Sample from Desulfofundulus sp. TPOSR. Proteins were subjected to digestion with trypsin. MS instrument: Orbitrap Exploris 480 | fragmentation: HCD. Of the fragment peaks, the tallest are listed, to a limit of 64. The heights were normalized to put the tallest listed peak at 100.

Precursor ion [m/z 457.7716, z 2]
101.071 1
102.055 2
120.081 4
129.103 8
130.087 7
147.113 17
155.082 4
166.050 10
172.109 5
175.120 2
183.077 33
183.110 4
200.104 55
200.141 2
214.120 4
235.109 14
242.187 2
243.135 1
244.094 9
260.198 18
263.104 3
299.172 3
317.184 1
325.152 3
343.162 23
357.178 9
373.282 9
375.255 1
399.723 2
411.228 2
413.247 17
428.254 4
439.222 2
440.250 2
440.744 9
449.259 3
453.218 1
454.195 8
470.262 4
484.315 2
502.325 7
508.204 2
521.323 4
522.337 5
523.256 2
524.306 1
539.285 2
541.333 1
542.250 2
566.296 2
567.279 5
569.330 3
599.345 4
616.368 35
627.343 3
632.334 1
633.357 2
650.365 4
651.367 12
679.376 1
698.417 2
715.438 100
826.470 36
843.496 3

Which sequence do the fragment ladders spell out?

Precursor m/z 457.7716, charge 2+, neutral mass 913.529 Da.

y series from the C-terminal end, starting value H2O + H+ (19.018):
y1 147.113: +128.095 = K
y2 260.198: +113.085 = L/I
y3 373.282: +113.084 = L/I
y4 502.325: +129.043 = E
y5 616.368: +114.043 = N
y6 715.438: +99.070 = V
y7 843.496: +128.058 = Q
Intact peptide (MH+) less the final y ion: 71.04 = A

We read the b series from the N-terminus, starting from a proton (1.007):
b2 200.104: +199.097 = a gap that fits A + Q (order open)
b3 299.172: +99.068 = V

AQVNEILK matches; calculated mass 913.523 Da. The masses do not tell L from I, so that choice is not read from the ladders.

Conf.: 0.99
Peak assignments: 101.071 [imm. Q] | 102.055 [imm. E] | 129.103 [y1-H2O] | 130.087 [y1-NH3] | 147.113 [y1] | 172.109 [a2] | 183.077 [b2-NH3] | 200.104 [b2] | 214.120 [internal VN] | 242.187 [y2-H2O] | 243.135 [internal EI] | 244.094 [internal NE] | 260.198 [y2] | 299.172 [b3] | 325.152 [internal VNE-H2O] | 343.162 [internal VNE] | 357.178 [internal NEI] | 373.282 [y3] | 413.247 [y7-H2O(2+)] | 449.259 [parent-NH3(2+)] | 470.262 [internal NEIL] | 484.315 [y4-H2O] | 502.325 [y4] | 599.345 [y5-NH3] | 616.368 [y5] | 698.417 [y6-NH3] | 715.438 [y6] | 826.470 [y7-NH3] | 843.496 [y7]